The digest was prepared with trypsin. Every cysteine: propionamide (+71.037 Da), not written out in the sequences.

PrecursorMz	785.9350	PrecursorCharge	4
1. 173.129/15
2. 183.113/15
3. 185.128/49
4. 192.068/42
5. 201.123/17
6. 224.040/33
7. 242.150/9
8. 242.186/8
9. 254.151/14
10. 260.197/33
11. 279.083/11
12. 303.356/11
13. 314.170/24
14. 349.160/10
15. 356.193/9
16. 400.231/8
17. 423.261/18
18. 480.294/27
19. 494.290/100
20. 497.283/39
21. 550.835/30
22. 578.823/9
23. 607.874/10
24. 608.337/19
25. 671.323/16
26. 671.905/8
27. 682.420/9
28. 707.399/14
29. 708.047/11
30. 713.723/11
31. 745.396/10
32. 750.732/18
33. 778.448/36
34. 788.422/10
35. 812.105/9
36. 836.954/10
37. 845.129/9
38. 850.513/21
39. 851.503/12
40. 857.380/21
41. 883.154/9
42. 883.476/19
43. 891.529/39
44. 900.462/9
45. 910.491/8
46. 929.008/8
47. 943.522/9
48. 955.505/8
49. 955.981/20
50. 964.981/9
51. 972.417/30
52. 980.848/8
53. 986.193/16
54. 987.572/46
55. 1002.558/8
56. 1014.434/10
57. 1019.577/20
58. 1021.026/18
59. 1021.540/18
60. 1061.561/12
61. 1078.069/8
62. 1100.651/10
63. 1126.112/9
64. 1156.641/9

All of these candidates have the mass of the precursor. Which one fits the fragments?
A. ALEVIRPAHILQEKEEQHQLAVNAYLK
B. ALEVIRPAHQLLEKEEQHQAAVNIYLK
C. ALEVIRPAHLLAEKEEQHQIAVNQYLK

Candidate A, ALEVIRPAHILQEKEEQHQLAVNAYLK. Per candidate, the matched b and y ions number 28 for A, 18 for B and 12 for C.

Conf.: secure, 99%
Assigned peaks: 260.20: y2; 423.26: y3; 494.29: y4; 608.34: y5; 707.40: y6; 778.45: y7; 891.53: y8; 1019.58: y9; 1156.64: y10; 578.82: y10^2+; 900.46: y15^2+; 1021.03: y17^2+; 986.19: y25^3+; 185.13: b2; 314.17: b3; 682.42: b6; 850.51: b8; 987.57: b9; 1100.65: b10; 550.84: b10^2+; 929.01: b16^2+; 1061.56: b18^2+; 708.05: b18^3+; 750.73: b19^3+; 788.42: b20^3+; 812.11: b21^3+; 845.13: b22^3+; 883.15: b23^3+; 242.19: y2-H2O; 1002.56: y9-NH3; 955.51: y16-H2O^2+; 955.98: y16-NH3^2+; 242.15: internal-LQ; 356.19: internal-AVNA
Probably co-isolated: VTAVDWHFEEAVDGECPPQR [z=3] - 201.12: b2; 400.23: y3; 497.28: y4; 671.32: y5; 972.42: y8